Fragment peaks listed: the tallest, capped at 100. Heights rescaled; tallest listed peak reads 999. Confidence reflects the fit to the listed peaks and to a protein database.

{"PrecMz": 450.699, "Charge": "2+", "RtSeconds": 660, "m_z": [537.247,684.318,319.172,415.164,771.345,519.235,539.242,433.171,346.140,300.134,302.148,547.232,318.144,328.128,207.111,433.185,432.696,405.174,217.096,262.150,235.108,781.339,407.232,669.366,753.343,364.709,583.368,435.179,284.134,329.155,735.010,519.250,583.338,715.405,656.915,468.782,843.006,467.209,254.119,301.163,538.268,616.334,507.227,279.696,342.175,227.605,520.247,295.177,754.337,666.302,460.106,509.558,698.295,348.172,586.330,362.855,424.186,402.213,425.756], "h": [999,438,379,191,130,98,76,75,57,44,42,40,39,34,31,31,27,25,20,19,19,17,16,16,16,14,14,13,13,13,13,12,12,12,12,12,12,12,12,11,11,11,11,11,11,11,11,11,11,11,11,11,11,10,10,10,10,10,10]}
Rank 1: ESFSMGSR, probability 99%
Modified residues: none; Calculated monoisotopic mass: 899.3807 Da; Cleavages seen: 5 of 7; From protein: Seminal vesicle secretory protein 4 (Svs4, P18419)
Fragment ions: [(262.15, "y2"), (319.17, "y3"), (537.25, "y5"), (684.32, "y6"), (771.35, "y7"), (301.16, "y3-H2O"), (302.15, "y3-NH3"), (433.19, "y4-NH3"), (217.10, "y4-NH3(2+)"), (519.24, "y5-H2O"), (666.30, "y6-H2O"), (753.34, "y7-H2O"), (346.14, "b3-H2O"), (433.17, "b4-H2O"), (207.11, "internal-SF-CO"), (235.11, "internal-SF")]

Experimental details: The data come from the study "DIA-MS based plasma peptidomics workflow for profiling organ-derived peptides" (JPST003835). Taxonomy: Mus musculus. Sample conditions: material: muscle; extract: endogenous peptide extract. The peptides went into the measurement without being digested by a protease. Tandem mass spectra were obtained on timsTOF HT.